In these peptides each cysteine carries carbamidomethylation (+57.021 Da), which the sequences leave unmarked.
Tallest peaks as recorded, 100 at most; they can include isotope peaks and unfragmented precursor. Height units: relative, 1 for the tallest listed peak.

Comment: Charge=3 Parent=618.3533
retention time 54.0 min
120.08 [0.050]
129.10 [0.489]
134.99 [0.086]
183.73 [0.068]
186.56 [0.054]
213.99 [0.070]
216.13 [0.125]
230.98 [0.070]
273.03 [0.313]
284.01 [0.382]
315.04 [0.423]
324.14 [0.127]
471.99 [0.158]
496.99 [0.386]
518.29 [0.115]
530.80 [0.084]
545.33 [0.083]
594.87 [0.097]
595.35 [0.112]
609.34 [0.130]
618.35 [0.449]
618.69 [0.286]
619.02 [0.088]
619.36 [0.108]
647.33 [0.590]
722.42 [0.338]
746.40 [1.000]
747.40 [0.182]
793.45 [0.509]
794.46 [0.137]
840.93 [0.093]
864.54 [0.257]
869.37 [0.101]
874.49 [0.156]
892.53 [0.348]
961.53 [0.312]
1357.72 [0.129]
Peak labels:
- internal SK, 216.13
- y4, 518.29
- y9++, 530.80
- b10-H2O++, 545.33
- b11-H2O++, 594.87
- b11-NH3++, 595.35
- b5, 609.34
- p+++, 618.35
- p+++ isotope, 618.69
- p+++ 2nd isotope, 619.02
- p+++ 3rd isotope, 619.36
- y5, 647.33
- b6, 722.42
- y6, 746.40
- y6 isotope, 747.40
- b7, 793.45
- y7, 874.49
- b8, 892.53
- y8, 961.53
Top hit: [-17.0265]-QRELVLAVSKVEELTR (0.99)
Modifications: cyclisation to pyroglutamate on the N-terminus | Monoisotopic mass: 1852.0418 Da | Backbone bonds with an ion: 8 of 15 | Source protein: Apoptosis-stimulating of p53 protein 2 (TP53BP2, Q13625) | Species: Homo sapiens | Residues whose order the peaks leave open: Q1-V5, E13-R16

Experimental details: Organism of origin: Homo sapiens. Digested with trypsin. Fragmentation = HCD.